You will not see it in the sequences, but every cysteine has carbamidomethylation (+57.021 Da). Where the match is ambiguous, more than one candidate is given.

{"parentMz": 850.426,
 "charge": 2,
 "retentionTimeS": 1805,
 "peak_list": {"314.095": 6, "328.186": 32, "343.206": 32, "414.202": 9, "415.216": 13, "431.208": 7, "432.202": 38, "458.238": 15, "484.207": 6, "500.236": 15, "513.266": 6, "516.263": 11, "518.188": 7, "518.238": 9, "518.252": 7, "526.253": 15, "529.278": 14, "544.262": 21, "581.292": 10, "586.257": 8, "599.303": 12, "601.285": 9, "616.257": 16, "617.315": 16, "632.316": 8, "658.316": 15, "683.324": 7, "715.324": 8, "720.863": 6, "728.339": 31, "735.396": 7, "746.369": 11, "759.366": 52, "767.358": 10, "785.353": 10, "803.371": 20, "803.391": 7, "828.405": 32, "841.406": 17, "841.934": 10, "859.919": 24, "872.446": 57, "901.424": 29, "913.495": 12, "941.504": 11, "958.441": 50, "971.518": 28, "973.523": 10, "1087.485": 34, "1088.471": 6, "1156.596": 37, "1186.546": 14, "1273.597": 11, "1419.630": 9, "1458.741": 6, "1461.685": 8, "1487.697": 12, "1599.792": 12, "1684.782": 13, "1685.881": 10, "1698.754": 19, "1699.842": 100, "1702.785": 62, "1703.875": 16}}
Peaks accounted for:
- y3 +PAR, 343.21
- y4 +D, 458.24
- y5 +A, 529.28
- y6 +E, 658.32
- y7 +T, 759.37
- y8 +I, 872.45
- y9 +V, 971.52
- y11 +GQ, 1156.60
- y14 +DSE, 1487.70
- b3 +VID, 328.19
- b4 +S, 415.22
- b5 +E, 544.26
- b6 +G, 601.29
- b8 +QV, 828.41
- b9 +I, 941.50
- b5-H2O, 526.25
- a5, 516.26
- a9, 913.50
- prec, 1699.84
Ranked matches:
  VIDSEGQVITEADPAR	0.99
Mods: none; Elemental formula: C71H118N20O28; Share of listed intensity explained: 44%; Bonds covered: 12 of 15; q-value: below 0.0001; Protein: Cell division protein FtsQ (ftsQ, B8H082); Position in protein: 176-191; Observed mass: 1698.837 Da; Residues the ladder does not order: V1-I2, P14-R16

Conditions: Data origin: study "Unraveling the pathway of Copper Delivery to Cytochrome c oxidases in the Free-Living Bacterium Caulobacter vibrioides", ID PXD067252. The sample originates from Caulobacter vibrioides NA1000. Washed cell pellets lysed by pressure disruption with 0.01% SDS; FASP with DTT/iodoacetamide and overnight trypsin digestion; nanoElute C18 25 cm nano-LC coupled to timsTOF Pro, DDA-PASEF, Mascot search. Sample details: strain: NA1000; material: whole cells. The protease used was trypsin. Mass spectrometer: timsTOF Pro.